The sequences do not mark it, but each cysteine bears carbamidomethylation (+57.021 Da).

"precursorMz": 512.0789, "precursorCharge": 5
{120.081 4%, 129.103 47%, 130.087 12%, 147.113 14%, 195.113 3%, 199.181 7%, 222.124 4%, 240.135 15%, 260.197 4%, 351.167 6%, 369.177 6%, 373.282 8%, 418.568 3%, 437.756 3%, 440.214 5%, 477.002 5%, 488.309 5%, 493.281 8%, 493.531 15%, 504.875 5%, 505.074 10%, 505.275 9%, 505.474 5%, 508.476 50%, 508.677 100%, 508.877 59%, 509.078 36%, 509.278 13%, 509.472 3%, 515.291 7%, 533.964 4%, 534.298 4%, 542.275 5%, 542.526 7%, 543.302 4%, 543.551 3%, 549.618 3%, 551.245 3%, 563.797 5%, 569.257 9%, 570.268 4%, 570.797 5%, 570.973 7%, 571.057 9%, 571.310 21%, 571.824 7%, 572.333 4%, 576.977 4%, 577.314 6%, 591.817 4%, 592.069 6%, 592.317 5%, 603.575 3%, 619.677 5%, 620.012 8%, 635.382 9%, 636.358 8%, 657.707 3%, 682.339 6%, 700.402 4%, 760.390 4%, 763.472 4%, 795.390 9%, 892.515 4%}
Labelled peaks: 147.113 y1 +K, 260.197 y2 +L, 373.282 y3 +L, 488.309 y4 +D, 635.382 y5 +F, 763.472 y6 +K, 892.515 y7 +E, 515.291 y8(2+) +H, 636.358 y10(2+) +EL, 700.402 y11(2+) +K, 533.964 y13(3+) +AE, 576.977 y14(3+) +E, 619.677 y15(3+) +K, 129.103 y1-H2O, 130.087 y1-NH3, 437.756 y7-H2O(2+), 240.135 b2-H2O, 369.177 b3-H2O, 440.214 b4-H2O, 569.257 b5-H2O, 682.339 b6-H2O, 508.476 p-H2O(5+), 508.677 p-NH3(5+), 542.275 int(HEKF), 120.081 immonium F, 508.877 p-NH3(5+) M+1, 509.078 p-NH3(5+) M+2, 509.278 p-NH3(5+) M+3, 534.298 y13(3+) M+1, 577.314 y14(3+) M+1, 620.012 y15(3+) M+1
ID: EKEAELKEAEKELHEKFDLLK
Est. probability: 0.99
Calculated monoisotopic mass: 2555.3483 Da; Matched intensity: 70%; Protein: Septin-11 (SEPTIN11, Q9NVA2); Protein positions: 351-371; Measured neutral mass: 2555.358 Da; Order not shown by the fragments: E1-L6, A9-E10, E12-L13

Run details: The sample was sourced from Homo sapiens. Digested with trypsin. MS/MS fragmentation: HCD.